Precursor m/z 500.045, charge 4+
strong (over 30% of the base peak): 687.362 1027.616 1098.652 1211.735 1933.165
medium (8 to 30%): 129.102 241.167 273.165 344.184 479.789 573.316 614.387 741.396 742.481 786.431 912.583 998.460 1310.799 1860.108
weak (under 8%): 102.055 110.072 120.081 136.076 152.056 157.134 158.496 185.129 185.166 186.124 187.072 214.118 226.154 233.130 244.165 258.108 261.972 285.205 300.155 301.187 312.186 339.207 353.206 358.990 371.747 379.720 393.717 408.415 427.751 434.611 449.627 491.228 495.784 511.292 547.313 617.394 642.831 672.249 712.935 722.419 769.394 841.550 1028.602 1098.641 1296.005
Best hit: M(+15.99)LRGVNVLADAVKVTLGPK
Probability correct: 0.99
Modified residues: oxidation on M1; Chemical formula: C88H157N25O25S; Calculated mass: 1996.1503 Da; Cleavages seen: 11 of 18; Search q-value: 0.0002; From protein: Chaperonin GroEL (groEL, P0A6F7); Residues: 16-34; Neutral mass: 1996.151 Da
Fragment ions:
m/z 129.102: y1-H2O
m/z 157.134: int. LA-CO
m/z 185.129: int. LA
m/z 186.124: int. VN-CO
m/z 187.072: int. AD
m/z 214.118: int. VN
m/z 226.154: y2-H2O
m/z 233.130: a2
m/z 244.165: y2
m/z 258.108: int. ADA
m/z 300.155: int. LAD
m/z 301.187: y3
m/z 344.184: b6(2+)
m/z 371.747: y7(2+)
m/z 393.717: b7(2+)
m/z 495.784: precursor-NH3(4+)
m/z 573.316: b5
m/z 614.387: y6
m/z 687.362: b6
m/z 712.935: y14(2+)
m/z 742.481: y7
m/z 769.394: b7-NH3
m/z 786.431: b7
m/z 841.550: y8
m/z 912.583: y9
m/z 1027.616: y10
m/z 1098.652: y11
m/z 1211.735: y12
m/z 1310.799: y13

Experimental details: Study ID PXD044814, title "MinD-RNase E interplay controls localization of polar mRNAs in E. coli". Sample from Escherichia coli. Recorded for this sample: strain: chi1488 (minicell-producing); material: minicells (cell poles); extract: anti-GFP pull-down of MS2-GFP-bound RNA, on-bead tryptic digest. Digestion: trypsin. Spectrometer: Q Exactive Plus. Charge deconvolution was applied to those fragments whose charge was readable.